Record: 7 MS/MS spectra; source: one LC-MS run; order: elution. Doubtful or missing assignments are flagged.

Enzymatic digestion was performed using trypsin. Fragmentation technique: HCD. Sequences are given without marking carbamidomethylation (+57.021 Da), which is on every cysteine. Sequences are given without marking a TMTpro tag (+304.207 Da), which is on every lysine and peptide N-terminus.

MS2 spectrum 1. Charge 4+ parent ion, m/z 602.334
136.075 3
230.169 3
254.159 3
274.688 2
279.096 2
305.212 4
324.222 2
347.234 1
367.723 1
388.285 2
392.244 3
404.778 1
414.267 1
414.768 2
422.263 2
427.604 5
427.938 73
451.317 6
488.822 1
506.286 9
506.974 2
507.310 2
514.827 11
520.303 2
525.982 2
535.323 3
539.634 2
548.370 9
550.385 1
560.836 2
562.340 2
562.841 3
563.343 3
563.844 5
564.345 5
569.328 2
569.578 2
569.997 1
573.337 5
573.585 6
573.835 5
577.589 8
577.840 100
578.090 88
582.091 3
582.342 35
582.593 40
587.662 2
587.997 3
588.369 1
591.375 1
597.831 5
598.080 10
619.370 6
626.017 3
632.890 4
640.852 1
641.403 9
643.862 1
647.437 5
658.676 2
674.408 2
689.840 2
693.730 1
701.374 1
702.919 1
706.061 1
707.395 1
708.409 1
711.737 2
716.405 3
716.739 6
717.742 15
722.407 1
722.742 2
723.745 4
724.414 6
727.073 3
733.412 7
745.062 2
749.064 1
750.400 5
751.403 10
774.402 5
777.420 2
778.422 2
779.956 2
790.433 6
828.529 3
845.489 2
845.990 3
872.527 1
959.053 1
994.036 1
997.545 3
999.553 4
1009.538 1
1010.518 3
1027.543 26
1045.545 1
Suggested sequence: SNINGPGT(ph)PRPLNRPK
Match confidence: highly likely
Other contenders: none
Calculated mass: 2405.3190 Da
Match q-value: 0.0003
Fragment assignments: 577.84: parent-H3PO4^4+; 578.09: parent-H3PO4^4+ isotope; 427.94: y8^3+; 1027.54: b8-H3PO4; 514.83: y6^2+; 598.08: parent-NH3^4+; 641.40: y8^2+; 548.37: y2; 506.29: b2; 733.41: b4; 451.32: y1; 619.37: b3; 790.43: b5; 597.83: parent-H2O^4+; 305.21: cleaved tag; 632.89: y8-NH3^2+; 392.24: b1; 254.16: int. PR; 845.99: y13-H3PO4^2+ isotope; 689.84: b10^2+; 274.69: y2^2+; 539.63: y11^3+; 845.49: y13-H3PO4^2+; 591.38: a3; 640.85: b10-H3PO4^2+; 959.05: y15-H3PO4^2+

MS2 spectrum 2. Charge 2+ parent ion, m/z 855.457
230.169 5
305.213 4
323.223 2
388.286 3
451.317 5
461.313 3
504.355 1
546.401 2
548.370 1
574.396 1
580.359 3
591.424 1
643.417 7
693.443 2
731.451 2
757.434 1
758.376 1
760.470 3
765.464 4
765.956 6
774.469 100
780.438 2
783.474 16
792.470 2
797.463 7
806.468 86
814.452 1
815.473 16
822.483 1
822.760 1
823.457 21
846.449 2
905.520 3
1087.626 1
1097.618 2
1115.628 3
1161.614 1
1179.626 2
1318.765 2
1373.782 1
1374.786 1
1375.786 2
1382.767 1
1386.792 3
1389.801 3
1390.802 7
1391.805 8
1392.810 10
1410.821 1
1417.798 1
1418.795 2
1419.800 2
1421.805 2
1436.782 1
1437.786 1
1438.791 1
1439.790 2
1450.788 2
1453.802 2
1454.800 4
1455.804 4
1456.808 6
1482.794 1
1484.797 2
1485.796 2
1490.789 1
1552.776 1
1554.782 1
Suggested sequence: RLS(ph)M(ox)EIEK
Match confidence: highly likely
Other contenders: none
Calculated mass: 1708.9080 Da
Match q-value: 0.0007
Fragment assignments: 806.47: parent-H3PO4^2+; 823.46: parent-CH4SO^2+; 643.42: b3-H3PO4; 451.32: y1; 305.21: cleaved tag; 461.31: b1; 580.36: y2; 905.52: y5-CH4SO; 693.44: y3; 846.45: parent-H2O^2+; 546.40: a2; 1161.61: b7-H3PO4; 822.48: y4; 574.40: b2

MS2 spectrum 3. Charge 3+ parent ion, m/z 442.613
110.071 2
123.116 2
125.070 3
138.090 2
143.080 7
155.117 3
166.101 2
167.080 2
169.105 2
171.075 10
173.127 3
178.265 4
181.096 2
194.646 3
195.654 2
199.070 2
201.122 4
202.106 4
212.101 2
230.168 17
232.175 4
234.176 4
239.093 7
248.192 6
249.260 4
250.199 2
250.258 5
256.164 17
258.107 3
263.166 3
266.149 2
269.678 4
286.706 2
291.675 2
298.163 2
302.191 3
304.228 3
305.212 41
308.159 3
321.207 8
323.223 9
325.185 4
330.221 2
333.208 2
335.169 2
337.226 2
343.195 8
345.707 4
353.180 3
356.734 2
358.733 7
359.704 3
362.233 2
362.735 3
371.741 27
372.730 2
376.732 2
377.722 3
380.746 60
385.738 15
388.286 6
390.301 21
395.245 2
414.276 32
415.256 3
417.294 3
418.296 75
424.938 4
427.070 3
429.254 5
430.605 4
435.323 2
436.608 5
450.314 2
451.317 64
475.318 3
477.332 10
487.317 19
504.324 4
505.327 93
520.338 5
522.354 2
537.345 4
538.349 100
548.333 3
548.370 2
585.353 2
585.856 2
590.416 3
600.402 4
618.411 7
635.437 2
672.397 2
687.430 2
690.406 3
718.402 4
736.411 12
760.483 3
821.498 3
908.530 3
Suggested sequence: LSLS(-h2o)TSK
Match confidence: about even
Other contenders: LSLST(-h2o)SK [less likely]
Localization is not certain.
Fragment assignments under the best match: 538.35: y2; 505.33: b2; 418.30: b1; 451.32: y1; 305.21: cleaved tag; 390.30: a1; 487.32: b2-H2O; 171.08: int. S(-h2o)T; 477.33: a2; 143.08: int. S(-h2o)T-CO; 618.41: b3; 520.34: y2-H2O; 436.61: parent-H2O^3+; 345.71: y4-H2O^2+; 201.12: int. SL; 269.68: y2^2+; 600.40: b3-H2O; 821.50: y5; 690.41: y4-H2O; 590.42: a3; 173.13: int. SL-CO; 258.11: int. S(-h2o)TS; 908.53: y6; 687.43: b4

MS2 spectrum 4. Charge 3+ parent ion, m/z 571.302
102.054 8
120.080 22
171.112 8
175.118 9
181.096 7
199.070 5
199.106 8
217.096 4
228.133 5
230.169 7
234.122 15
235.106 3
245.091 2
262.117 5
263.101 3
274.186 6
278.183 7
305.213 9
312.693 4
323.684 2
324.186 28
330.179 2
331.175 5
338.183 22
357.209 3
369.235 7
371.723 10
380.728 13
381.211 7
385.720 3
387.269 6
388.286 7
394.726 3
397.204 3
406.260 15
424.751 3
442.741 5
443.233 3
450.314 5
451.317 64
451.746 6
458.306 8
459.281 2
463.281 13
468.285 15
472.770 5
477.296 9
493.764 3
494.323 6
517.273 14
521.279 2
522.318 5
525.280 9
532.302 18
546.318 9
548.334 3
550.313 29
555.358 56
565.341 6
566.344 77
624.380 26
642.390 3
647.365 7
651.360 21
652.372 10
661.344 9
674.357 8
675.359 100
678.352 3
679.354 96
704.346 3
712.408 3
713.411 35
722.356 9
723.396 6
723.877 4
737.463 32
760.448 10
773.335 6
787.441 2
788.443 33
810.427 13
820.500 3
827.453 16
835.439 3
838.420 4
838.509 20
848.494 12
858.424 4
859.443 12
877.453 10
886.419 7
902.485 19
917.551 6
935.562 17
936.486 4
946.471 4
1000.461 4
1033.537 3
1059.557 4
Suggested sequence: TGSEPTLS(ph)PALVR
Match confidence: almost certain
Other contenders: none
Calculated mass: 1710.8878 Da
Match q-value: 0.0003
Fragment assignments: 679.35: b4; 555.36: y5; 737.46: y7-H3PO4; 550.31: b3; 624.38: y6-H3PO4; 651.36: a4; 838.51: y8-H3PO4; 532.30: b3-H2O; 935.56: y9-H3PO4; 468.29: y9-H3PO4^2+; 406.26: b1; 517.27: y9^2+; 463.28: b2; 859.44: b6-H2O; 877.45: b6; 305.21: cleaved tag; 175.12: y1; 661.34: b4-H2O; 722.36: y6; 102.05: E immonium; 458.31: y4; 369.24: y7-H3PO4^2+; 278.18: y5^2+; 274.19: y2; 387.27: y3; 522.32: a3; 1059.56: b8-H3PO4; 936.49: y8; 312.69: y6-H3PO4^2+; 835.44: y7; 1033.54: y9; 704.35: y6-H2O

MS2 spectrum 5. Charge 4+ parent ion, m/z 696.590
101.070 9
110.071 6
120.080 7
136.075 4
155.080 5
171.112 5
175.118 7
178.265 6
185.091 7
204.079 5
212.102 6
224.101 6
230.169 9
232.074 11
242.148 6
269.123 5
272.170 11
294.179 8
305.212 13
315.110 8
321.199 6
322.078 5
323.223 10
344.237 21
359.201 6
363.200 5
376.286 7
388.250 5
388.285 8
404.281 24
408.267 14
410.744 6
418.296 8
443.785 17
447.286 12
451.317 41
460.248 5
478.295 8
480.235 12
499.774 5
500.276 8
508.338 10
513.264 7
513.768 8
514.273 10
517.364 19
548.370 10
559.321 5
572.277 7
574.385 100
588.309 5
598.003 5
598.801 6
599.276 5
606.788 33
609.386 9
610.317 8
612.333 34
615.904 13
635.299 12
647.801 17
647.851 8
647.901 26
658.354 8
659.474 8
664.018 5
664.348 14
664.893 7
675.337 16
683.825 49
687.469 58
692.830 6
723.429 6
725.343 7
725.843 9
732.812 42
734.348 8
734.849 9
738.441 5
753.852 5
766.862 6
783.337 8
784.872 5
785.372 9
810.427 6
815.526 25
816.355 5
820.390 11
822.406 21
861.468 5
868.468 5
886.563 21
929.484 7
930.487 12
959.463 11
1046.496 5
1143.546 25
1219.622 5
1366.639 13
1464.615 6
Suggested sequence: VLGLQACATTPGS(ph)PSHFSQTSPR
Match confidence: almost certain
Other contenders: none
Calculated mass: 2782.3434 Da
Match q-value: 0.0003
Fragment assignments: 574.39: b3; 687.47: b4; 683.83: y13-H3PO4^2+; 732.81: y13^2+; 606.79: y11-H3PO4^2+; 815.53: b5; 1143.55: y10; 404.28: b1; 886.56: b6; 822.41: y7; 517.36: b2; 675.34: y6; 305.21: cleaved tag; 1366.64: y13-H3PO4; 635.30: y12-H3PO4^2+; 480.24: y8^2+; 959.46: y8; 820.39: y16-H3PO4^2+; 272.17: y2; 232.07: int. AC; 785.37: y15-H3PO4^2+ isotope; 101.07: Q immonium; 734.85: y14-H3PO4^2+ isotope; 734.35: y14-H3PO4^2+; 659.47: a4; 783.34: y14^2+; 572.28: y10^2+; 185.09: int. PS; 175.12: y1; 376.29: a1; 120.08: F immonium; 110.07: H immonium; 1464.62: y13; 242.15: int. LQ; 359.20: y3; 204.08: int. AC-CO; 784.87: y15-H3PO4^2+; 460.25: y4; 588.31: y5; 322.08: int. PGS(ph); 155.08: int. PG; 171.11: int. LG; 1046.50: y9

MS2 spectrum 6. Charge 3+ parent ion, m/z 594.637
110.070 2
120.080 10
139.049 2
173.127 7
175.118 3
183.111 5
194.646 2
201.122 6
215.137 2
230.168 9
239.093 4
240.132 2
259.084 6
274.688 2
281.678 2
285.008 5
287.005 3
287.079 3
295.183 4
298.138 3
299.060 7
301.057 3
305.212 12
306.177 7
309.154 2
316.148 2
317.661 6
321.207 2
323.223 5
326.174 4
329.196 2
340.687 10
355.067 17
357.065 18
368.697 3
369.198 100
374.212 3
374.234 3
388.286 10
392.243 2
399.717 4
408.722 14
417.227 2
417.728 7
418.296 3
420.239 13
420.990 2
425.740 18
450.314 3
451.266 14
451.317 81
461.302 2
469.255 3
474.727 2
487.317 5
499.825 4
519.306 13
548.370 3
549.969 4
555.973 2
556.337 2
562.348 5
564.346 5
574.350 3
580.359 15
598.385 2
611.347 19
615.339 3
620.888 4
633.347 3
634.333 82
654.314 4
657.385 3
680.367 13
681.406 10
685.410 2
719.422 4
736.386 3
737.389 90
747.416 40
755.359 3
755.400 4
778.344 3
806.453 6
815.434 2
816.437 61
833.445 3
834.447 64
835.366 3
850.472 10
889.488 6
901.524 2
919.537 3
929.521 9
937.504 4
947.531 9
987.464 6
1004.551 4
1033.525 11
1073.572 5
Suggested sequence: DVDLSLGS(ph)CK
Match confidence: almost certain
Other contenders: none
Calculated mass: 1780.8927 Da
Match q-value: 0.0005
Specificity: one end was not made by the enzyme
Fragment assignments: 369.20: y4-H3PO4^2+; 737.39: y4-H3PO4; 634.33: b3; 451.32: y1; 834.45: b5; 816.44: b5-H2O; 747.42: b4; 611.35: y2; 425.74: y5-H3PO4^2+; 519.31: b2; 680.37: y3-H3PO4; 420.24: b1; 305.21: cleaved tag; 850.47: y5-H3PO4; 340.69: y3-H3PO4^2+; 929.52: b6-H2O; 947.53: b6; 173.13: int. LS-CO; 306.18: y2^2+; 201.12: int. LS; 806.45: a5; 1073.57: b8-H3PO4; 183.11: int. LS-H2O; 937.50: y6-H3PO4; 1004.55: b7; 719.42: a4; 778.34: y3; 835.37: y4; 298.14: int. DLS-H2O; 469.26: y6-H3PO4^2+; 919.54: a6; 316.15: int. DLS; 474.73: y5^2+; 392.24: a1

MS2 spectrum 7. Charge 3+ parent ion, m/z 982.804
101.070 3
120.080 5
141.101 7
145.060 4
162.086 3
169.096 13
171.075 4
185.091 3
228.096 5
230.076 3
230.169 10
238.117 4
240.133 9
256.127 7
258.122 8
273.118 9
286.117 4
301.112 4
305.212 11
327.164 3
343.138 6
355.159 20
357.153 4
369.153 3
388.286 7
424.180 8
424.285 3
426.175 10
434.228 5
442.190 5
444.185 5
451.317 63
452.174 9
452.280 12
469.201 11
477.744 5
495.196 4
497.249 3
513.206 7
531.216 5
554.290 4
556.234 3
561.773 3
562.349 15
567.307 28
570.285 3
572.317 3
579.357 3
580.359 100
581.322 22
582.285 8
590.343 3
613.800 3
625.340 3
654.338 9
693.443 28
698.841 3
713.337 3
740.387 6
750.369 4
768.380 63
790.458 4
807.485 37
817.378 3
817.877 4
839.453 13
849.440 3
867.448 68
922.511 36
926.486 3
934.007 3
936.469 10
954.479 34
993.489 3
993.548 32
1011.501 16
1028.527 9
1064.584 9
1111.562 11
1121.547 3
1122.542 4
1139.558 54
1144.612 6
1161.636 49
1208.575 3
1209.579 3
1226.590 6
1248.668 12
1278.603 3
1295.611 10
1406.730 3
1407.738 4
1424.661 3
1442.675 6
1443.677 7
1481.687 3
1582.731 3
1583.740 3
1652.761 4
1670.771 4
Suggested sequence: FDSNVSGQSS(ph)FGTSPAADNIEK
Match confidence: highly likely
Other contenders: FDSNVSGQSSFGT(ph)SPAADNIEK [less likely]
Localization is not certain.
Calculated mass: 2945.3941 Da
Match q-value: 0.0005
Fragment assignments under the best match: 580.36: y2; 867.45: b5; 451.32: y1; 768.38: b4; 1139.56: b8; 1161.64: y8; 807.49: y4; 922.51: y5; 954.48: b6; 993.55: y6; 693.44: y3; 567.31: b2; 581.32: y8^2+; 355.16: int. PAAD; 1011.50: b7; 562.35: y2-H2O; 839.45: a5; 169.10: int. PA; 452.28: b1; 1248.67: y9; 305.21: cleaved tag; 469.20: int. PAADN; 1111.56: a8; 936.47: b6-H2O; 1295.61: b10-H3PO4; 654.34: b3; 1064.58: y7; 240.13: int. PAA; 273.12: int. SGQ; 582.29: int. PAADNI; 1443.68: b11-H3PO4 isotope; 256.13: int. SPA; 141.10: int. PA-CO; 1226.59: b9; 1144.61: y8-NH3; 1442.68: b11-H3PO4; 740.39: a4; 120.08: F immonium; 1122.54: b8-NH3; 301.11: int. ADN; 145.06: int. SG; 1407.74: y11 isotope; 790.46: y4-NH3; 750.37: b4-H2O; 238.12: int. SPA-H2O; 1406.73: y11; 327.16: int. SPAA; 993.49: b7-H2O; 424.29: a1; 1209.58: b9-H2O isotope; 101.07: Q immonium; 1208.58: b9-H2O; 1121.55: b8-H2O; 185.09: int. SP; 926.49: a6; 230.08: int. DN; 572.32: y8-H2O^2+; 849.44: b5-H2O